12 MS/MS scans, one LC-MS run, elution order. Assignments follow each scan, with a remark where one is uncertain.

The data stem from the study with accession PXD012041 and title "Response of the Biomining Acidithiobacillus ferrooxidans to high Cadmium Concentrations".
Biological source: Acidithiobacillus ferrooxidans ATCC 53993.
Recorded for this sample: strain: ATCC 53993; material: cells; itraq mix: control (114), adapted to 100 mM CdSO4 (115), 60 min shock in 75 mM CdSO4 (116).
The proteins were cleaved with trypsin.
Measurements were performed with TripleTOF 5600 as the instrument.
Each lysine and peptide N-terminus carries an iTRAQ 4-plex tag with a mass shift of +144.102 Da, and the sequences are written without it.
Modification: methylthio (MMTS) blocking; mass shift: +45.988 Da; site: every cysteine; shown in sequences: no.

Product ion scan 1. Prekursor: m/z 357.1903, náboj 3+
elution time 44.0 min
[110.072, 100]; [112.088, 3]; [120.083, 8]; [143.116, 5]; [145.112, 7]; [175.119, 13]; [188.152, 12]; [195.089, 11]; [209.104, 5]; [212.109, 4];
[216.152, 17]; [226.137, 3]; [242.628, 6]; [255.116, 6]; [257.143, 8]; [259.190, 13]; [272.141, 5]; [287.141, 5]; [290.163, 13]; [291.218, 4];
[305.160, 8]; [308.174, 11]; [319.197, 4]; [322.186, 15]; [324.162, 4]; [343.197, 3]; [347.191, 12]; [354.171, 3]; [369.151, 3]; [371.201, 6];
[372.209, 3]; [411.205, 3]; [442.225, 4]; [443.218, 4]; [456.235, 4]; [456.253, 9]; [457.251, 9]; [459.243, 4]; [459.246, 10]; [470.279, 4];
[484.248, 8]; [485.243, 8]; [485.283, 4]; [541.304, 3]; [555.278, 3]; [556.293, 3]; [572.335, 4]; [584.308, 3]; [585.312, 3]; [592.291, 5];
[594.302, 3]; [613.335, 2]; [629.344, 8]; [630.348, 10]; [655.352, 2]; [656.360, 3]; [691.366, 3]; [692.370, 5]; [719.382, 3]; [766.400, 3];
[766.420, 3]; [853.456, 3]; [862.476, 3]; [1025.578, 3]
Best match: AYTGGTTVR 30%
Ion assignments:
ion	m/z
imm R-NH3	112.088
y1	175.119
a1	188.152
b5	594.302
y7	691.366

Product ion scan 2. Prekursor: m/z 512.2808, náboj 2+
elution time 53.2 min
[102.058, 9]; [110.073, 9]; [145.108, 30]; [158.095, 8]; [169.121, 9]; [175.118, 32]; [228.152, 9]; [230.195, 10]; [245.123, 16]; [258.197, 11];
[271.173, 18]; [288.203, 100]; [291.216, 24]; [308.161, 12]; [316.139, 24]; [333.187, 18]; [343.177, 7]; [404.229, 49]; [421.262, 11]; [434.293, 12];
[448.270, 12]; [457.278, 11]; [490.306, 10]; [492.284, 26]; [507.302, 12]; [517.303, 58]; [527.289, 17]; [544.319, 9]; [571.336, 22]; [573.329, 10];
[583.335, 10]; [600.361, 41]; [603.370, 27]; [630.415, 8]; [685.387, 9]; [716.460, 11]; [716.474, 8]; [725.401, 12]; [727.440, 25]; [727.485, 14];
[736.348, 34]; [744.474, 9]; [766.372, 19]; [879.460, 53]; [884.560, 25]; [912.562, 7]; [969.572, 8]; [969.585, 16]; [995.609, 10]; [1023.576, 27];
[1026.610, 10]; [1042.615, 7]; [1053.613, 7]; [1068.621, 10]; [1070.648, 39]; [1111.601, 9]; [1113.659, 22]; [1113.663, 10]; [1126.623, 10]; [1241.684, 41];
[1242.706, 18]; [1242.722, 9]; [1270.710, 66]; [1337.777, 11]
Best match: LYAEDIR 40%
Ion assignments:
ion	m/z
cleaved tag	145.108
y1-NH3	158.095
y1	175.118
a1	230.195
b1	258.197
y2-NH3	271.173
y2	288.203
b2	421.262
b3	492.284
y6	766.372

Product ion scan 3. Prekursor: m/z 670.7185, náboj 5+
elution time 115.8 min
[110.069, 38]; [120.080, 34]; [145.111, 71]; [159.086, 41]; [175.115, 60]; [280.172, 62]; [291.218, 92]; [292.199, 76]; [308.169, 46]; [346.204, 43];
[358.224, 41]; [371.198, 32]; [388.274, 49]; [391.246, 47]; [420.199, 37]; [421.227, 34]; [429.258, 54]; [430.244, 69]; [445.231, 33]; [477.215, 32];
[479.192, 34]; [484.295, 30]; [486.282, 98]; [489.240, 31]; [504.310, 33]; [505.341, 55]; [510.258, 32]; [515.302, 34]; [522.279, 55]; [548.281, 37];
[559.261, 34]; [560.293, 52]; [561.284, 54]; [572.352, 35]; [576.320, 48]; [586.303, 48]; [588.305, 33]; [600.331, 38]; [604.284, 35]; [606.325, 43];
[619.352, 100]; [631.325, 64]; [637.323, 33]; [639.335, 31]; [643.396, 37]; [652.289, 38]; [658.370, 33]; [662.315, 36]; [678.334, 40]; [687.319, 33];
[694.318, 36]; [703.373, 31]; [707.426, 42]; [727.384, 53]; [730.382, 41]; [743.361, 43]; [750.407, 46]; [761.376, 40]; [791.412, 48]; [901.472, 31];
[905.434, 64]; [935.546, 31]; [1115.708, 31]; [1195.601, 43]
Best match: no peptide assigned

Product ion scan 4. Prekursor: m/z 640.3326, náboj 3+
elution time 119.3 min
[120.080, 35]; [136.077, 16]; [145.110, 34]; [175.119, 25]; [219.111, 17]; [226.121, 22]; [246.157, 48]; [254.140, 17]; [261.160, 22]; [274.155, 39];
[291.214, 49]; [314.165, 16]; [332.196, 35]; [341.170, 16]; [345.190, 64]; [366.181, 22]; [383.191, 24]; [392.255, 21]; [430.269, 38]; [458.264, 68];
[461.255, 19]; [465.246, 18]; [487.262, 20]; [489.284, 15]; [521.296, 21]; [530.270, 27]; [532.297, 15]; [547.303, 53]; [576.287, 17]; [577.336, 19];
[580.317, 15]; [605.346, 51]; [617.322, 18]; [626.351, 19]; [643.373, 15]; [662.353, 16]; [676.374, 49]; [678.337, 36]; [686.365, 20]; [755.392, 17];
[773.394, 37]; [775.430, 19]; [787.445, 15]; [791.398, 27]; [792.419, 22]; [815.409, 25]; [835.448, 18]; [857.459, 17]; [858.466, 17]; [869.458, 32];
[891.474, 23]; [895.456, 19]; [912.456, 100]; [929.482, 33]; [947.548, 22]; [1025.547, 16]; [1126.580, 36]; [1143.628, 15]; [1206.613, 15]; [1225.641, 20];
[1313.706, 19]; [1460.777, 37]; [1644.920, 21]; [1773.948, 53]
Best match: unknown

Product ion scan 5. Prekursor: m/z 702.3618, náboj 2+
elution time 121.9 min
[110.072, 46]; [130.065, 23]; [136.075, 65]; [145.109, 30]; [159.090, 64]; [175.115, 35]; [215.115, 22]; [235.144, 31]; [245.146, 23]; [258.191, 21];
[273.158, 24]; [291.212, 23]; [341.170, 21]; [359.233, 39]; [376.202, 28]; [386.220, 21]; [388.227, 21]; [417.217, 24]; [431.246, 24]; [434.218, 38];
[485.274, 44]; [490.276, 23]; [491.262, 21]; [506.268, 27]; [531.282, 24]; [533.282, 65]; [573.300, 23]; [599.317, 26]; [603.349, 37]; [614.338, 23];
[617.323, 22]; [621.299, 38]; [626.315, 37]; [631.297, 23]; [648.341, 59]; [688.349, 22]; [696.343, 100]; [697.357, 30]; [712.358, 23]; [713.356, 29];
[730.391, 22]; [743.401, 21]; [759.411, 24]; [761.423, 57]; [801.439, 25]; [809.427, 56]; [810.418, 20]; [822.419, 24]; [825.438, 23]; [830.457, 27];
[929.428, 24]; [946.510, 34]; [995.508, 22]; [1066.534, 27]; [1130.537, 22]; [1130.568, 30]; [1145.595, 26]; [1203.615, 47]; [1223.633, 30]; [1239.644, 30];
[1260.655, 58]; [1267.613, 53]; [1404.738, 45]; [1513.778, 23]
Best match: not identified

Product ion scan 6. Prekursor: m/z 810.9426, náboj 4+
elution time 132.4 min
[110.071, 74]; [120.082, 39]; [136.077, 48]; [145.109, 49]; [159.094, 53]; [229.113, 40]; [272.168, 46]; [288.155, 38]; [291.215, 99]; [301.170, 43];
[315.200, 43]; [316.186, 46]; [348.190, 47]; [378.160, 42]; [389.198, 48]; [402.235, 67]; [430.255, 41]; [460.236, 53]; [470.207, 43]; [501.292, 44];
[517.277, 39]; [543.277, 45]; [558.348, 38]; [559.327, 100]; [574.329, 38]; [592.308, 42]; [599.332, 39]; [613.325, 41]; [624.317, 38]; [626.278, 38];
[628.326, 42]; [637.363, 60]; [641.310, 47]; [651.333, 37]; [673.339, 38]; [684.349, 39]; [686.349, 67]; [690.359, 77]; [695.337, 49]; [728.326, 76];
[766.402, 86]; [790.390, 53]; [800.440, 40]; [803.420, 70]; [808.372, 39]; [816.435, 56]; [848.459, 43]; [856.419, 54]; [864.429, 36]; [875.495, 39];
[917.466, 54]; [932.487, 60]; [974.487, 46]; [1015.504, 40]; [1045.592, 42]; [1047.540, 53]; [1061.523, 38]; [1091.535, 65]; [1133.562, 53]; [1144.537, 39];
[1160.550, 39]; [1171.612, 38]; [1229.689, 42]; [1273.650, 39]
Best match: unassigned

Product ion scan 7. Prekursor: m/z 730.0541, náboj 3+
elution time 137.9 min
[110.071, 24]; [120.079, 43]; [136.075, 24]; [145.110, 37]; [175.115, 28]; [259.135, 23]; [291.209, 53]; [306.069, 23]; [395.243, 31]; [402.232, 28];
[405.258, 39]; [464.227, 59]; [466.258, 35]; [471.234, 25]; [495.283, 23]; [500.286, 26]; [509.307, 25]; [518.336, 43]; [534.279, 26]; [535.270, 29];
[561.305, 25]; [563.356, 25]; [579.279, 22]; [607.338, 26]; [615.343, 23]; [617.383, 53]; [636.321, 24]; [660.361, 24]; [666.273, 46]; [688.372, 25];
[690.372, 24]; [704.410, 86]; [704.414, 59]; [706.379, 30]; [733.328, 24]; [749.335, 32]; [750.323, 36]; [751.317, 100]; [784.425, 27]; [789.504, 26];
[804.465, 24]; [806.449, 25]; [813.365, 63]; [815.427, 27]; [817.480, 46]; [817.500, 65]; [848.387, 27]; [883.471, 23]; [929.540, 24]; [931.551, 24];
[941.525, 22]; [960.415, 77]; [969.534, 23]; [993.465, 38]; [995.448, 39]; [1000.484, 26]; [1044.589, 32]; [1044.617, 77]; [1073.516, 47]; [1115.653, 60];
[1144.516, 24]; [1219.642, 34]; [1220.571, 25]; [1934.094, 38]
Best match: GKTELINALFFSDMGTR 98%
Explained intensity: 32%; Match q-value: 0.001; Taxon: Acidithiobacillus ferrooxidans
Ion assignments:
ion	m/z
imm F	120.079
cleaved tag	145.110
y1	175.115
y2-NH3	259.135
y4	464.227
y6	666.273
b4	704.414
a5	789.504
y7	813.365
b5	817.500
y8	960.415
b7	1044.617
y9	1073.516
b8	1115.653
y10	1144.516

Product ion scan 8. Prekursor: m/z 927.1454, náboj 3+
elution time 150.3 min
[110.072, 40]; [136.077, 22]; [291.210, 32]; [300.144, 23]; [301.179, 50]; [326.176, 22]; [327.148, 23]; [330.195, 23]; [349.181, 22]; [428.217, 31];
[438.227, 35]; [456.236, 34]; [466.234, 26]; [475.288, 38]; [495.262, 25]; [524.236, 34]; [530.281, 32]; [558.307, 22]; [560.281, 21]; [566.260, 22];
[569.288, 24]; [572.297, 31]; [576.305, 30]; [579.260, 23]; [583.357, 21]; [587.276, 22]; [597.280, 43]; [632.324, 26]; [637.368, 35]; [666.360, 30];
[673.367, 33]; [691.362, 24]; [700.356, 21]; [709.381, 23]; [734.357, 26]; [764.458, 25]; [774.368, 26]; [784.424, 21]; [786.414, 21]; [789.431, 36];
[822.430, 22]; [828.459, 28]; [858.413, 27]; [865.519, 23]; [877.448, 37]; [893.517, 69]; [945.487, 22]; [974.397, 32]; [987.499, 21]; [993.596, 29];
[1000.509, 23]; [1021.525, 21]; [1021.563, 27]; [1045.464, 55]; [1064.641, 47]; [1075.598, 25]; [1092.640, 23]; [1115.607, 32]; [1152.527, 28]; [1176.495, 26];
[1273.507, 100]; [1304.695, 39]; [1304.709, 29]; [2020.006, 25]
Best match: no reliable match

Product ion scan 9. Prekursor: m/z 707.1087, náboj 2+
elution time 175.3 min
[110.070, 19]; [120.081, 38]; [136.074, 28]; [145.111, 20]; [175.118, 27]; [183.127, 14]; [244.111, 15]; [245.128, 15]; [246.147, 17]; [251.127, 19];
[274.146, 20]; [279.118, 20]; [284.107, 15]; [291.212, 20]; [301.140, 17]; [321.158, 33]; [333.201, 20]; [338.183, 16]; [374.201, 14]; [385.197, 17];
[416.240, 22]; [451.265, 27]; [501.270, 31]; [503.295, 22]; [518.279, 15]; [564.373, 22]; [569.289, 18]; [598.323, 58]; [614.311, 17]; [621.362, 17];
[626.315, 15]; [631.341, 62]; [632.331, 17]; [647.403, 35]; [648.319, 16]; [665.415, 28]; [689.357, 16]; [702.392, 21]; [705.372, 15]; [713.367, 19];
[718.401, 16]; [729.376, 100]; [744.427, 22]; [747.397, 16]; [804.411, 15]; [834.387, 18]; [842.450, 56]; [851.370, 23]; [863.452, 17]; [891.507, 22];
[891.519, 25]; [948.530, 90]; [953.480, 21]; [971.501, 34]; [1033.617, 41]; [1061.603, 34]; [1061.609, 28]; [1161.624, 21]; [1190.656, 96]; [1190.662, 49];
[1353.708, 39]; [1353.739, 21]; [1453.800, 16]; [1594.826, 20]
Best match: not identified

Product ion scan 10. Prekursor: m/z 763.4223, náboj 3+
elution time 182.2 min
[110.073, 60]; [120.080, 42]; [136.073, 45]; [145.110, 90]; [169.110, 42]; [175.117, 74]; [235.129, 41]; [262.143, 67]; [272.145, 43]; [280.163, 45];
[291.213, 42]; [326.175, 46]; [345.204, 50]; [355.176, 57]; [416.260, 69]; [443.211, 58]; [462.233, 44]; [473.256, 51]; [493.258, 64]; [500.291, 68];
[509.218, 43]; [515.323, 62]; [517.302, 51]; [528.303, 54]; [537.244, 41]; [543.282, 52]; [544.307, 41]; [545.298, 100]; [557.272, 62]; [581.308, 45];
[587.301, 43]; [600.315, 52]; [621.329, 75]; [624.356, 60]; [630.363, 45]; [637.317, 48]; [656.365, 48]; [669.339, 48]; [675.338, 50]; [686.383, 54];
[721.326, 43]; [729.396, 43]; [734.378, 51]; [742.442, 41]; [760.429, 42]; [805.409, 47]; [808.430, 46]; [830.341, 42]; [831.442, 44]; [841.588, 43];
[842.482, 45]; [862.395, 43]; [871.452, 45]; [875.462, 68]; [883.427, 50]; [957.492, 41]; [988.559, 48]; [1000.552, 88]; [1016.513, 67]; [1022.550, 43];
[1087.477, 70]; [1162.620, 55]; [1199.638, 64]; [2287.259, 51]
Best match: LSAEPSLNGLSSLLSMAIGQR 85%
Explained intensity: 20%; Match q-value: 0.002; Taxon: Acidithiobacillus ferrooxidans
Ion assignments:
ion	m/z
cleaved tag	145.110
y1	175.117
b3	416.260
y5	544.307
b4	545.298
b5-H2O	624.356
b6	729.396
b7	842.482
y8	875.462
y9	988.559
y11	1162.620

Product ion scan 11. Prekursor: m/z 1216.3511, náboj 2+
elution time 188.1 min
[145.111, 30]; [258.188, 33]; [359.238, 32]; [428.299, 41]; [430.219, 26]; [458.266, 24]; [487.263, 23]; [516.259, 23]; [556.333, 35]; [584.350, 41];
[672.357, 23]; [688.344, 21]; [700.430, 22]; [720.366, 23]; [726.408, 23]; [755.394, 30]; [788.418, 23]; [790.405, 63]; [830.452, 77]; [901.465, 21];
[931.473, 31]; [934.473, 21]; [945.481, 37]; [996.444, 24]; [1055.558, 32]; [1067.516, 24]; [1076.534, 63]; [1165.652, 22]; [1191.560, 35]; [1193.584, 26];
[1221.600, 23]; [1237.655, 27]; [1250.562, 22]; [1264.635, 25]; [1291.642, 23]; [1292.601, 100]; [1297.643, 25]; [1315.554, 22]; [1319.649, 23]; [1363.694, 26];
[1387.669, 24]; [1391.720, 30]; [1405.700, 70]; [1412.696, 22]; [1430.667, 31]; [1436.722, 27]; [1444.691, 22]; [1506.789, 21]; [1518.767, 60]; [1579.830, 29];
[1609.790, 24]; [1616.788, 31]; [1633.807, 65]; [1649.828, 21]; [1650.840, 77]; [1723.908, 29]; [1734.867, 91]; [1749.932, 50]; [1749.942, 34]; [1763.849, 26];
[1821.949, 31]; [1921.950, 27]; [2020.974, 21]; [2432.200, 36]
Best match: none found

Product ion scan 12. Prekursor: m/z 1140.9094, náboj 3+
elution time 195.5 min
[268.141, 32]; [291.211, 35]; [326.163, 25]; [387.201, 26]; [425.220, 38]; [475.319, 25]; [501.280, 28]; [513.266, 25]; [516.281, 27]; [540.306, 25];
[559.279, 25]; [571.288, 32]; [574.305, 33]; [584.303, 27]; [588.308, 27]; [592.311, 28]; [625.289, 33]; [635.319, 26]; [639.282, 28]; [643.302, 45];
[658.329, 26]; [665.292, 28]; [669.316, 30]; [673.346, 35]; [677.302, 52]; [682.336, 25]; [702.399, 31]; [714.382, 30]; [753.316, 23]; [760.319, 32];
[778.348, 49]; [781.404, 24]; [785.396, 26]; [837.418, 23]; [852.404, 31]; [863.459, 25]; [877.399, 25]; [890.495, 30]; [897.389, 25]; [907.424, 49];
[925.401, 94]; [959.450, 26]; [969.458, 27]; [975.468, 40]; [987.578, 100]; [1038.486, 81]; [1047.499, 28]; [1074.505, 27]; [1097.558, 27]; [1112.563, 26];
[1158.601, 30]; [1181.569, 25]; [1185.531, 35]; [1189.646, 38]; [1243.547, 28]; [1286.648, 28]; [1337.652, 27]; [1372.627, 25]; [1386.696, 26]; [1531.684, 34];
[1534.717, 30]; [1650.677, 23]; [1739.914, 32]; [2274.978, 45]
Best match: unassigned